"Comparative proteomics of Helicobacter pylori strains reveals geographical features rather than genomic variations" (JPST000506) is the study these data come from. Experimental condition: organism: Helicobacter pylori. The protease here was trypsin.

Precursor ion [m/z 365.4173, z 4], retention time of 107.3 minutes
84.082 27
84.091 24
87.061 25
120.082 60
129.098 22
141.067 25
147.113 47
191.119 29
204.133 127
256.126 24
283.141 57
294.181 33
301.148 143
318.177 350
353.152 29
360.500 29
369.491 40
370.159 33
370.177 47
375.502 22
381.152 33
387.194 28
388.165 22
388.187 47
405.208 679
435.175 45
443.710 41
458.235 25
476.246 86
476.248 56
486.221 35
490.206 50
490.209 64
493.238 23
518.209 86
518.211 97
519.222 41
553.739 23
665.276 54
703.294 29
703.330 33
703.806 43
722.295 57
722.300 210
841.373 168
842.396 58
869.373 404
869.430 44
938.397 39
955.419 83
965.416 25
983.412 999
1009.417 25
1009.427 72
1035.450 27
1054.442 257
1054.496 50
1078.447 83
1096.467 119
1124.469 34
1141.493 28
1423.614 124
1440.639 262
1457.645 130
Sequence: [Carbamidomethyl]-HEGHFGFNASNGK (prob. 0.70); or something unlisted (prob. 0.30)
Interpreted peaks: 983.412 -> b8 | 405.208 -> y4 | 869.373 -> b7 | 318.177 -> y3 | 1054.442 -> b9 | 722.300 -> b6 | 841.373 -> a7 | 301.148 -> y3-17 | 204.133 -> y2 | 518.211 -> b4 | 476.246 -> y5 | 955.419 -> a8 | 120.082 -> imm. F | 665.276 -> b5 | 388.187 -> y4-17 | 147.113 -> y1 | 381.152 -> b3 | 353.152 -> a3 | 1141.493 -> b10 | 387.194 -> y4-18 | 84.082 -> imm. K-17 | 458.235 -> y5-18